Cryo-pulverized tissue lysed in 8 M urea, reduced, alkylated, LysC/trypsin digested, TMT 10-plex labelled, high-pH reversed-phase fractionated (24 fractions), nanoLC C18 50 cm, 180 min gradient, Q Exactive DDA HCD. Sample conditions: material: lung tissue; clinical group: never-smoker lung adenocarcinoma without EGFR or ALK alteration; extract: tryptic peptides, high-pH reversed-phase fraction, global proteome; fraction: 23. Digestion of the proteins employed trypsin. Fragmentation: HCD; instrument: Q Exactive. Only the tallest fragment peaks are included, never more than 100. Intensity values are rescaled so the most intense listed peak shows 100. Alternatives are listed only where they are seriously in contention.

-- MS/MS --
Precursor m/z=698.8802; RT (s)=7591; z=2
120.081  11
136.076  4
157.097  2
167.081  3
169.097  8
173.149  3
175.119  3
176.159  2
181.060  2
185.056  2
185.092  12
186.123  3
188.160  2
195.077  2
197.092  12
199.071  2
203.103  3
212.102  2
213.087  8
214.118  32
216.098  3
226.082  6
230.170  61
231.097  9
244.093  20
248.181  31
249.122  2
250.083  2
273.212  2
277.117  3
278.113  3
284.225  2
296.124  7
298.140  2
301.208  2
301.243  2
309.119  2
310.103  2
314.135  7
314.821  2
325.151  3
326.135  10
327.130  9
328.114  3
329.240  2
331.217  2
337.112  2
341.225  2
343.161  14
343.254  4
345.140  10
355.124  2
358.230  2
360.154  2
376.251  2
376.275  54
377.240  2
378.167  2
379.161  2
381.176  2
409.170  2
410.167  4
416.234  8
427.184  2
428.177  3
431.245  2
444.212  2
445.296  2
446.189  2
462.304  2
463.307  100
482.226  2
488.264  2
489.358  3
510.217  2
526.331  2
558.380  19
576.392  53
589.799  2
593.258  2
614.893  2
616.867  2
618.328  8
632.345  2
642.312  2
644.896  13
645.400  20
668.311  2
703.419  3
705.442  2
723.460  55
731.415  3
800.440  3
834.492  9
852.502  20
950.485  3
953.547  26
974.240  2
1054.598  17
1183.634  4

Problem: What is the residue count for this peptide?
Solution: The peptide is 10 residues long.

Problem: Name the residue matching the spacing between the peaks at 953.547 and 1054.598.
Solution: With a residue mass of 101.048, threonine (T) matches the gap of 101.051.

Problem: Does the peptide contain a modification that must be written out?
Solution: Yes, the peptide carries a TMT 6/10/11-plex tag on K10.

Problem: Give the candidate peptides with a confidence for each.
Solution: VNETTEFLSK(+229.16) (99%)

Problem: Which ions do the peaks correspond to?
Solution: {"immonium F": 120.081, "internal TT-H2O": 185.092, "a2": 186.123, "b2-NH3": 197.092, "internal TT": 203.103, "internal ET-H2O": 213.087, "b2": 214.118, "internal NE-CO": 216.098, "internal NE-H2O": 226.082, "tag ion": 230.170, "internal ET": 231.097, "internal NE": 244.093, "internal EF-CO": 249.122, "internal EF": 277.117, "b3-H2O": 325.151, "b3-NH3": 326.135, "internal NET-H2O": 327.130, "b3": 343.161, "internal NET": 345.140, "internal TEF-H2O": 360.154, "y1": 376.275, "internal TEF": 378.167, "b4-NH3": 427.184, "b4": 444.212, "y2-H2O": 445.296, "internal NETT": 446.189, "y2": 463.307, "y3-H2O": 558.380, "y3": 576.392, "y4": 723.460, "y5-H2O": 834.492, "y5": 852.502, "y6": 953.547, "y7": 1054.598, "y8": 1183.634}

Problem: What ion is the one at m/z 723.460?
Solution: The peak at m/z 723.460 is the ion y4, which here means the last 4 residues (FLSK), charge 1+.